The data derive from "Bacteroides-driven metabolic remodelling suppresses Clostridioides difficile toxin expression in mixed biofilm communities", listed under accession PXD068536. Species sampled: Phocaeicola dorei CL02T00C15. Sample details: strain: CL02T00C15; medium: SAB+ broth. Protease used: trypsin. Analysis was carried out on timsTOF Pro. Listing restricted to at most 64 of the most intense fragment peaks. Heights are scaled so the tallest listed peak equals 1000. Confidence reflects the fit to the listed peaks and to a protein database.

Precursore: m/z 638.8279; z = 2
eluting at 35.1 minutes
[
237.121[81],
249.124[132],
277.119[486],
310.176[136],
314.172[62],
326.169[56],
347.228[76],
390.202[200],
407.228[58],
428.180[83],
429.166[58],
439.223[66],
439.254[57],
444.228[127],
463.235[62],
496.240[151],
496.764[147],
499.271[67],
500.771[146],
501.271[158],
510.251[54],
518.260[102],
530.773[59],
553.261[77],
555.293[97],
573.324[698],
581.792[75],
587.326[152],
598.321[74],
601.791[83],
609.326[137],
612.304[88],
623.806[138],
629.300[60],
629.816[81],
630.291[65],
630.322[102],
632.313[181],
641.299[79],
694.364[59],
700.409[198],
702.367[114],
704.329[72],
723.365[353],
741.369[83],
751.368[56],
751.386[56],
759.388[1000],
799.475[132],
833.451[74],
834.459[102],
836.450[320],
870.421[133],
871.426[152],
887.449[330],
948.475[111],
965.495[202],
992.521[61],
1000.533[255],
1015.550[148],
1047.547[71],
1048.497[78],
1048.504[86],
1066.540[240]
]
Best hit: FELQGEPEVTK (firm)
Formula: C57H89N13O20
Theoretical neutral mass: 1275.6347 Da
Mass error: +5.1 ppm
Bonds covered: 6 of 10
Precursor neutral mass: 1275.641 Da
Order taken from the database: F1-E2, P7-E8, V9-K11
Peaks accounted for:
347.228 y3
573.324 y5
702.367 y6
759.388 y7
887.449 y8
444.228 y8^2+
1000.533 y9
500.771 y9^2+
277.119 b2
390.202 b3
518.260 b4
704.329 b6
870.421 y8-NH3
249.124 a2
629.816 precursor-H2O^2+
326.169 int(PEV)
501.271 y9^2+ isotope
630.322 precursor-H2O^2+ isotope